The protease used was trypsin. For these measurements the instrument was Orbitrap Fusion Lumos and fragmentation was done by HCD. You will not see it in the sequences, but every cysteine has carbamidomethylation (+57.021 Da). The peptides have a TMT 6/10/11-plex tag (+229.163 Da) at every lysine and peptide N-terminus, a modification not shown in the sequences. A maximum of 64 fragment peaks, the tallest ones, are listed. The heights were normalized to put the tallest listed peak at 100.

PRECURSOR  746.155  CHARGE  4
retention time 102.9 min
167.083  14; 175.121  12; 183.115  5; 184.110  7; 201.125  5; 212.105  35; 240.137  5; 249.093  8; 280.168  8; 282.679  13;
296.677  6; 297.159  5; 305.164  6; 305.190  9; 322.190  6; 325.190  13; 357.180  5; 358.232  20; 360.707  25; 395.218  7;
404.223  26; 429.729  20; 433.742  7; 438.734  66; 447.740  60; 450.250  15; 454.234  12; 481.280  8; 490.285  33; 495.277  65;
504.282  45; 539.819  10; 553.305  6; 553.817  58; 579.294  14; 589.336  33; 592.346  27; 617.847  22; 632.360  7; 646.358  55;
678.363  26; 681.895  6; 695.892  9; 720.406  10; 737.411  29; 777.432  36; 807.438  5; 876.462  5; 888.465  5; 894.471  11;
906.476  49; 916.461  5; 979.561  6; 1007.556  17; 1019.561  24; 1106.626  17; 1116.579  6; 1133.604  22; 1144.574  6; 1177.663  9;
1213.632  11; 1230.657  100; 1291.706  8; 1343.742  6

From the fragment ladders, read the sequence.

Neutral mass 2980.591 Da (precursor m/z 746.155, 4+).

Here is the y series, read from the C-terminus and starting from water plus a proton (19.018):
y1 175.121: +156.103 = R
y2 322.190: +147.069 = F
y3 450.250: +128.060 = Q
y4 579.294: +129.044 = E
y5 678.363: +99.069 = V
y6 777.432: +99.069 = V
y7 906.476: +129.044 = E
y8 1019.561: +113.085 = L/I
y9 1133.604: +114.043 = N
y10 1230.657: +97.053 = P
y11 1343.742: +113.085 = L/I
Delta (MH+ - last y): 1637.86 = unidentified residues

We read the b series from the N-terminus, starting from a proton (1.007):
b1 358.232: +357.225 = Q with the terminal +229.16
b3 592.346: +234.114 = tentatively A + Y, or F + S, or H + P, order unknown
b4 720.406: +128.060 = Q
b5 807.438: +87.032 = S
b6 894.471: +87.033 = S
b7 1007.556: +113.085 = L/I
b8 1106.626: +99.070 = V
b9 1177.663: +71.037 = A
b 1291.706: +114.043 = a gap consistent with N, or G + G

From b 1291.706, y 1343.742 and the neutral mass: 347.16 = unidentified residues

So far the sequence reads Q[234.114 Da]QSSLVA[114.043 Da][347.16 Da]LPNLEVVEQFR, with masses in place of the unread parts. Mass does not tell L from I, so L stands for either.

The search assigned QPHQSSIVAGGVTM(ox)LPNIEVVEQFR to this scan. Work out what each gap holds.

Gap 234.114 -> PH (234.112)
Gap 114.043 -> GG (114.043)
Gap 347.16 -> VTM(ox) (347.151)
Calculated mass 2980.564 Da; observed 2980.591 Da.

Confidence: 99%
Peak identities: y1 +R 175.121; y2 +F 322.190; y3 +Q 450.250; y4 +E 579.294; y5 +V 678.363; y6 +V 777.432; y7 +E 906.476; y8 +I 1019.561; y9 +N 1133.604; y10 +P 1230.657; y11 +L 1343.742; b1 +Q 358.232; b3 +PH 592.346; b3 2+ 296.677; b4 +Q 720.406; b4 2+ 360.707; b5 +S 807.438; b5 2+ 404.223; b6 +S 894.471; b6 2+ 447.740; b7 +I 1007.556; b7 2+ 504.282; b8 +V 1106.626; b8 2+ 553.817; b9 +A 1177.663; b9 2+ 589.336; b10 2+ +G 617.847; b11 +G 1291.706; b11 2+ 646.358; b12 2+ +V 695.892; y2-NH3 305.164; y7-H2O 888.465; y9-NH3 1116.579; y10-NH3 1213.632; b5-H2O 2+ 395.218; b6-H2O 2+ 438.734; b7-H2O 2+ 495.277; b13-H2O 2+ 737.411; a7 979.561; internal SI-H2O 183.115; internal PN-CO 184.110; internal SI 201.125; internal PN 212.105; internal TM(ox) 249.093; internal LPN 325.190; internal NIE 357.180; internal PNIE 454.234; internal PNIEV 553.305